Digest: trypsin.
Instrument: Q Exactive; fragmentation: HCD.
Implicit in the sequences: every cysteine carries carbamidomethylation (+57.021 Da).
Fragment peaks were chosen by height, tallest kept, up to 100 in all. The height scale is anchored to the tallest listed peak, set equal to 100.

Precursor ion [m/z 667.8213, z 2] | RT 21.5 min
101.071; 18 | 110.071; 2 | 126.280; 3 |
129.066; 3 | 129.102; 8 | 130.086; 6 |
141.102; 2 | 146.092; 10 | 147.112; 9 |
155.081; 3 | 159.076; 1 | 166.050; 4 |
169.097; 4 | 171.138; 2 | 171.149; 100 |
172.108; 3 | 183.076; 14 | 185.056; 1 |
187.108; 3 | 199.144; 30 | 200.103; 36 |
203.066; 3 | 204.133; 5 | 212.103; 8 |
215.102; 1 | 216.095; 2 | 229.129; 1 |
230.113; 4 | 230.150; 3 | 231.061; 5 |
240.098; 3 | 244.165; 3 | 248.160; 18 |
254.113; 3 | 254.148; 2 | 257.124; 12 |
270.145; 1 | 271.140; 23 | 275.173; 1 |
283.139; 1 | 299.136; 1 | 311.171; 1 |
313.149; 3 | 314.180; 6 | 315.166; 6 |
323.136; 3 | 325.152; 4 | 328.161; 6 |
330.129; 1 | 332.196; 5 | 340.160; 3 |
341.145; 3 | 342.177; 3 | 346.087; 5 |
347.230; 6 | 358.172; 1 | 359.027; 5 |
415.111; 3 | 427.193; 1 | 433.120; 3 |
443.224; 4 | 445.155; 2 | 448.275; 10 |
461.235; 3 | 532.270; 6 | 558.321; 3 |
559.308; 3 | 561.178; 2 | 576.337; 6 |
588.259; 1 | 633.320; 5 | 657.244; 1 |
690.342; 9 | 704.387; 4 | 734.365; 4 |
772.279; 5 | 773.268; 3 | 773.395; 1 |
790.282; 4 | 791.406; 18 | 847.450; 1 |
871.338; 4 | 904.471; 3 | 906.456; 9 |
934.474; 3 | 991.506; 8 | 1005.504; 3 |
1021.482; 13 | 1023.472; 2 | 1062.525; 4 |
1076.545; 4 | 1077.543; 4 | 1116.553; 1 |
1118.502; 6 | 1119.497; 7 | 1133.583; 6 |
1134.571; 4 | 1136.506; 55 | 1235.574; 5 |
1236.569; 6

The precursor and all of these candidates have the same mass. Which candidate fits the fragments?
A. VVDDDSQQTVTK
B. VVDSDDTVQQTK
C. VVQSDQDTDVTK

A fits best. b and y ions matched: 11 for A, 7 for B and 6 for C.

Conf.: very likely
Peaks accounted for:
171.149  a2
1136.506  y10
199.144  b2
248.160  y2
101.071  imm. Q
1021.482  y9
257.124  internal QQ
448.275  y4
906.456  y8
147.112  y1
129.102  y1-H2O
212.103  internal QT-H2O
1119.497  y10-NH3
347.230  y3
130.086  y1-NH3
1236.569  y11 iso1
1118.502  y10-H2O
576.337  y5
1235.574  y11
346.087  internal DDD
231.061  internal DD
230.113  internal QT
704.387  y6
203.066  internal DS
340.160  internal QQT-H2O
433.120  internal DDDS
559.308  y5-NH3
558.321  y5-H2O
187.108  internal VD-CO
230.150  y2-H2O
445.155  internal VDDD
185.056  internal DS-H2O
330.129  internal VDD
215.102  internal VD
358.172  internal QQT
229.129  internal QQ-CO